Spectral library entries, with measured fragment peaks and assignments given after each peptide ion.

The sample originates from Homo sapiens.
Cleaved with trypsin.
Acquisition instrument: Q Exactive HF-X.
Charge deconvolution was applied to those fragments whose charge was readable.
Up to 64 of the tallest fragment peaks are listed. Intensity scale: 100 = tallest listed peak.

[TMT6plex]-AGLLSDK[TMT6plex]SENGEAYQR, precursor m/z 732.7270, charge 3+
2196.17 , 100 (p)
2179.15 , 10
2040.05 , 82
2025.03 , 7
2022.03 , 13
1968.01 , 9
1896.97 , 9
1887.93 , 3
1882.92 , 8
1867.01 , 3
1730.94 , 14 (b13)
1726.87 , 4
1659.90 , 23 (b12)
1631.91 , 9 (a12)
1612.78 , 7 (y12)
1530.86 , 7 (b11)
1473.84 , 4 (b10)
1464.86 , 80
1446.84 , 5
1410.72 , 31 (y10)
1359.79 , 7 (b9)
1308.74 , 11
1306.73 , 7
1254.60 , 10
1230.75 , 3 (b8)
1163.77 , 9
1143.72 , 4 (b7)
1135.77 , 7
1053.46 , 5 (y9)
1033.58 , 8
1026.71 , 8
998.71 , 4
927.64 , 9
837.39 , 7 (y7)
821.49 , 4
786.46 , 17 (b6)
723.34 , 3 (y6)
715.42 , 6
671.43 , 3 (b5)
584.40 , 7 (b4)
550.34 , 5
537.28 , 15 (y4)
489.36 , 20
471.31 , 14 (b3)
447.31 , 3
443.32 , 5 (a3)
376.28 , 14
358.23 , 8 (b2)
301.21 , 10 (b1)
286.15 , 6 (y2-NH3)
273.21 , 7 (a1)
230.17 , 63 (cleaved tag)
188.16 , 4
186.15 , 3
176.16 , 4
175.16 , 3
175.12 , 24 (y1)
173.15 , 6
158.09 , 3 (y1-NH3)
156.12 , 3
136.08 , 13 (immonium Y)
112.09 , 3 (immonium R-NH3)
110.07 , 5
101.07 , 3 (immonium Q)
Chance of being right: 99%

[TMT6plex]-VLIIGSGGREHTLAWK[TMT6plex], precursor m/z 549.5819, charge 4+
1527.83 , 27 (y12)
1516.92 , 8
1509.81 , 11 (y12-H2O)
1471.81 , 12
1462.83 , 34
1449.84 , 6 (b12)
1431.83 , 13 (b12-H2O)
1421.85 , 7 (a12)
1405.81 , 14
1403.83 , 9
1371.70 , 10
1361.78 , 29
1348.79 , 30 (b11)
1320.80 , 20 (a11)
1306.71 , 13
1304.76 , 15
1233.72 , 27
1211.73 , 19 (b10)
1183.74 , 15 (a10)
1146.69 , 11
1098.77 , 14
1098.67 , 14
1082.69 , 8 (b9)
1076.60 , 4
1033.60 , 24
962.57 , 11
847.54 , 47
764.35 , 8
746.48 , 7 (y4)
734.46 , 4
725.51 , 5 (b5)
717.43 , 6
681.31 , 7
668.49 , 7 (b4)
653.31 , 10
633.39 , 45 (y3)
586.39 , 4
562.36 , 47 (y2)
555.41 , 81 (b3)
545.33 , 12 (b14³⁺)
527.41 , 8 (a3)
442.32 , 100 (b2)
414.33 , 5 (a2)
376.28 , 57 (y1)
343.26 , 5
329.24 , 41 (b1)
301.24 , 13 (a1)
299.14 , 6
288.20 , 4
230.17 , 57 (cleaved tag)
230.11 , 7
215.14 , 4 (internal-TL)
201.12 , 4
187.14 , 10 (internal-TL-CO)
185.13 , 18 (internal-LA)
175.12 , 15
173.13 , 4
159.09 , 17 (immonium W)
159.08 , 18
157.13 , 64 (internal-LA-CO)
136.08 , 7
132.08 , 4
120.08 , 8
110.07 , 19 (immonium H)
Chance of being right: 99%

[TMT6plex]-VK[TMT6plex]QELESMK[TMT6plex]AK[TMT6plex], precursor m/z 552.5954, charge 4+
2208.37 , 100
2190.35 , 4
2052.25 , 84
2050.24 , 36
2033.22 , 13
1978.20 , 9
1898.13 , 25
1894.12 , 31
1881.11 , 6
1880.14 , 7
1876.09 , 6
1850.11 , 3
1822.08 , 7
1736.98 , 3
1723.01 , 7
1604.94 , 4
1521.87 , 3 (y9)
1370.80 , 8
1369.80 , 3
1282.73 , 3
1272.75 , 26 (b7)
1265.78 , 5
1213.68 , 5
1185.73 , 9 (b6)
1157.73 , 2 (a6)
1151.69 , 5 (y6)
1135.69 , 23
1117.64 , 2
1108.65 , 3
1056.68 , 4 (b5)
1029.60 , 2
1028.69 , 3 (a5)
1022.65 , 7 (y5)
1021.60 , 7
994.56 , 3
943.60 , 15 (b4)
915.61 , 7 (a4)
865.52 , 2
804.57 , 3 (y3)
786.56 , 2 (a3)
686.50 , 4 (b2)
658.50 , 4 (a2)
447.31 , 10 (y2)
376.28 , 13 (y1)
329.24 , 6 (b1)
301.24 , 5 (a1)
269.11 , 3
251.15 , 3
235.12 , 11
230.17 , 50 (cleaved tag)
214.39 , 3
207.12 , 3
188.16 , 3
186.15 , 3
176.16 , 3
175.12 , 12
173.15 , 4
166.06 , 5
158.14 , 3
156.12 , 2
155.13 , 3
136.08 , 3
120.08 , 3
110.07 , 14
Chance of being right: 99%

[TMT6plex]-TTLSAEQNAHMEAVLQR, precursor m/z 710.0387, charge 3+
1426.92 , 11
1217.04 , 7
1145.60 , 23 (b9)
983.51 , 32 (y8)
960.52 , 10 (b7)
923.39 , 6
920.09 , 13
847.45 , 44 (y7 isotope)
846.45 , 42 (y7)
836.04 , 7
835.65 , 6
832.46 , 28 (b6)
808.40 , 6
763.22 , 6
715.41 , 53 (y6)
703.42 , 37 (b5)
666.35 , 6
642.33 , 12
632.38 , 35 (b4)
619.82 , 12
614.37 , 17 (b4-H2O)
609.47 , 6
586.37 , 26 (y5)
583.70 , 5
545.35 , 31 (b3)
503.35 , 7
492.76 , 11 (y8²⁺ isotope)
492.26 , 9 (y8²⁺)
432.27 , 16 (b2)
403.20 , 6
401.28 , 5
399.24 , 9 (y3-NH3)
332.13 , 10 (internal-MEA)
314.56 , 5
303.08 , 7
298.05 , 6
296.15 , 8
286.15 , 9 (y2-NH3)
261.81 , 6
248.18 , 6
230.17 , 78 (cleaved tag)
215.04 , 38
215.03 , 38
213.09 , 8
204.00 , 8
199.44 , 6
193.11 , 6
188.16 , 8
175.12 , 43 (y1)
169.10 , 13
169.07 , 5
160.50 , 5
158.09 , 6 (y1-NH3)
155.86 , 5
155.08 , 6
149.51 , 5
139.55 , 5
137.01 , 6
134.13 , 6
133.09 , 9
125.41 , 6
110.07 , 100 (immonium H)
102.06 , 17 (immonium E)
101.07 , 20 (immonium Q)
Chance of being right: 99%

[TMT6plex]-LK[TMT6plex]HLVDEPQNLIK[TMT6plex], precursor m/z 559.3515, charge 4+
1633.96 , 5
1518.91 , 10 (b9)
1490.91 , 4 (a9)
1407.88 , 5
1390.85 , 11 (b8)
1344.84 , 2
1293.80 , 57 (b7)
1275.79 , 6 (b7-H2O)
1265.80 , 16 (a7)
1243.84 , 3
1164.75 , 100 (b6)
1136.67 , 3
1092.77 , 2
1066.75 , 2
1049.73 , 26 (b5)
1043.66 , 2
1021.73 , 6 (a5)
1007.63 , 6
950.66 , 34 (b4)
922.66 , 11 (a4)
845.44 , 3
837.57 , 52 (b3)
827.43 , 3
809.58 , 10 (a3)
716.49 , 10 (y4)
700.51 , 7 (b2)
699.46 , 2 (y4-NH3)
631.36 , 2
604.39 , 5
602.45 , 9 (y3)
572.34 , 2
505.32 , 6
489.36 , 51 (y2)
473.33 , 2
386.26 , 3
376.28 , 66 (y1)
343.26 , 3 (b1)
342.13 , 3 (internal-DEP)
340.16 , 6 (internal-PQN)
331.25 , 2
323.14 , 5
315.26 , 2 (a1)
295.14 , 2
282.11 , 2
248.18 , 4
243.11 , 2 (internal-QN)
230.17 , 30 (cleaved tag)
228.13 , 2 (internal-NL)
227.10 , 2 (internal-EP)
226.12 , 8 (internal-PQ)
209.09 , 3 (internal-EP-H2O)
200.14 , 4 (internal-NL-CO)
198.12 , 2 (internal-PQ-CO)
183.11 , 2
181.10 , 1
175.12 , 2
173.15 , 2
159.09 , 2
136.08 , 3
120.08 , 4
115.09 , 7
110.07 , 8 (immonium H)
102.06 , 3 (immonium E)
101.07 , 2 (immonium Q)
Chance of being right: 99%